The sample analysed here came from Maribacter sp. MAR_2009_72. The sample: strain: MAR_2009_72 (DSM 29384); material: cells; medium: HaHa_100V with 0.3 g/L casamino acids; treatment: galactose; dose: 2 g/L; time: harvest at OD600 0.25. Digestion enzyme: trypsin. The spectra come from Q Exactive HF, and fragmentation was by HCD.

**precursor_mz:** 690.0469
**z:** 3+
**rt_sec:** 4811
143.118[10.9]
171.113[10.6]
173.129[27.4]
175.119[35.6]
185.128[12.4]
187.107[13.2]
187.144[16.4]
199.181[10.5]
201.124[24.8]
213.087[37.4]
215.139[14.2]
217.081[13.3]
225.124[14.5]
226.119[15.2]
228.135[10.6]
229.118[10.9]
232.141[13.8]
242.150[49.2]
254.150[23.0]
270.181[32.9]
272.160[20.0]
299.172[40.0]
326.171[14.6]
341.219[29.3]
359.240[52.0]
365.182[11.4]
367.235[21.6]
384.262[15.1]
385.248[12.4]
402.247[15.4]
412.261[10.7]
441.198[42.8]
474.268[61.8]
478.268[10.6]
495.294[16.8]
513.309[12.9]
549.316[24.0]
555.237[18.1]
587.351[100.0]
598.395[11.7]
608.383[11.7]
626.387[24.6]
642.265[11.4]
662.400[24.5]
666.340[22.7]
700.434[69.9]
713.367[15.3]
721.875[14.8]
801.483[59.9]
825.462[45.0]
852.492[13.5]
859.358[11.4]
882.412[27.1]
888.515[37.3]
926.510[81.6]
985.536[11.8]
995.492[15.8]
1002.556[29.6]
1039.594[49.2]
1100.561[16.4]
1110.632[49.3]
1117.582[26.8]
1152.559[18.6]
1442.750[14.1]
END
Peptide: LQGITLPDLDNSTLLDALR
Est. probability: 99%
Could also be: none in contention
Mods: none
Molecular formula: C90H154N24O31
Matched intensity: 61%
Backbone bonds with an ion: 13 of 18
Measured neutral mass: 2067.119 Da
Order not shown by the fragments: L1-Q2, I4-T5, P7-L9, A17-L18
Ion assignments:
143.118	internal GI-CO
171.113	internal GI
175.119	y1
185.128	internal AL
187.144	internal IT-CO
201.124	internal DL-CO
213.087	internal PD
215.139	internal IT
225.124	b2-NH3
229.118	internal DL
242.150	b2
254.150	internal GIT-H2O
272.160	internal GIT
299.172	b3
326.171	internal LPD
359.240	y3
385.248	internal GITL
441.198	internal PDLD
474.268	y4
495.294	b5-H2O
513.309	b5
555.237	internal PDLDN
587.351	y5
598.395	a6
608.383	b6-H2O
626.387	b6
700.434	y6
713.367	y13-NH3(2+)
721.875	y13(2+)
801.483	y7
888.515	y8
985.536	y9-NH3
1002.556	y9
1100.561	y10-NH3
1117.582	y10
1442.750	y13